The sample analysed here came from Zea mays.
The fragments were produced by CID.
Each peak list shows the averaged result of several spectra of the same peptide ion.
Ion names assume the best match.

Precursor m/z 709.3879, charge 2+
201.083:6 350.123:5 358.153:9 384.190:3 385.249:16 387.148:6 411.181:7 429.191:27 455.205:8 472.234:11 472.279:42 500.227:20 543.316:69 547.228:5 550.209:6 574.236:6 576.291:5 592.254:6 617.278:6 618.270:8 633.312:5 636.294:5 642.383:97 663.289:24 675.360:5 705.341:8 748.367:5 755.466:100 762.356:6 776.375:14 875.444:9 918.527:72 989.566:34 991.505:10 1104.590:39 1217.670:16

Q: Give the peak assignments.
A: 385.249 = y3 +PIR, 472.279 = y4 +S, 543.316 = y5 +A, 642.383 = y6 +V, 755.466 = y7 +L, 918.527 = y8 +Y, 989.566 = y9 +A, 1104.590 = y10 +D, 1217.670 = y11 +L, 201.083 = b2 +AE, 429.191 = b4 +LD, 500.227 = b5 +A, 663.289 = b6 +Y, 776.375 = b7 +L, 875.444 = b8 +V, 411.181 = b4-H2O, 472.234 = a5, 748.367 = a7, 350.123 = int. DAY, 358.153 = int. ELD

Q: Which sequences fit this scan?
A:
1. AELDAYLVASPIR	0.99

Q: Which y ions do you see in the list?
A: y3, y4, y5, y6, y7, y8, y9, y10 and y11.

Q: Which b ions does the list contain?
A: b2, b4, b5, b6, b7 and b8.